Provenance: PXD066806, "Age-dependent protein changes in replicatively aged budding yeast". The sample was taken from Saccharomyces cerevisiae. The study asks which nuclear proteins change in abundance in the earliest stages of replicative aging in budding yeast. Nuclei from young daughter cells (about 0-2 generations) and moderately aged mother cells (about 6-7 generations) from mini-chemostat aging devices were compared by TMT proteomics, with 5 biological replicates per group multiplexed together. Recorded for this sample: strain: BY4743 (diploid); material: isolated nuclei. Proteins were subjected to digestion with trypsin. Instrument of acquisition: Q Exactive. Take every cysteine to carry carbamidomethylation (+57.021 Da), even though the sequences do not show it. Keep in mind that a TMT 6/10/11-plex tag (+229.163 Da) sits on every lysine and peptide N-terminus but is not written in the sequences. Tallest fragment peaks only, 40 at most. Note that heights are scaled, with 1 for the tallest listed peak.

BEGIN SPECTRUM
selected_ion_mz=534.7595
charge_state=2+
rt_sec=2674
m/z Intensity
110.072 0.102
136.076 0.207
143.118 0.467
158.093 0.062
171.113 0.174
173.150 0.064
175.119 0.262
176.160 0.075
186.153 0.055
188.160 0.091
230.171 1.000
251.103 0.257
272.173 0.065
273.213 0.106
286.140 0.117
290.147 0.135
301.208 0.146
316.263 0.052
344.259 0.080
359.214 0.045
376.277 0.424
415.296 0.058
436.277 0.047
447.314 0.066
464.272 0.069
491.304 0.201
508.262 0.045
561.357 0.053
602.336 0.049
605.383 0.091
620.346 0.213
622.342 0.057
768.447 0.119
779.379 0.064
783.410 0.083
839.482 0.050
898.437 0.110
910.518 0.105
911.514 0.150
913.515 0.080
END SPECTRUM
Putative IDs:
* ETFGDDR | low, 50%
* anything else | low, 50%
Neutral mass: 1067.504 Da
Fragment matches: 158.093 = y1-NH3 | 175.119 = y1 | 230.171 = tag ion | 290.147 = y2 | 359.214 = b1 | 779.379 = b5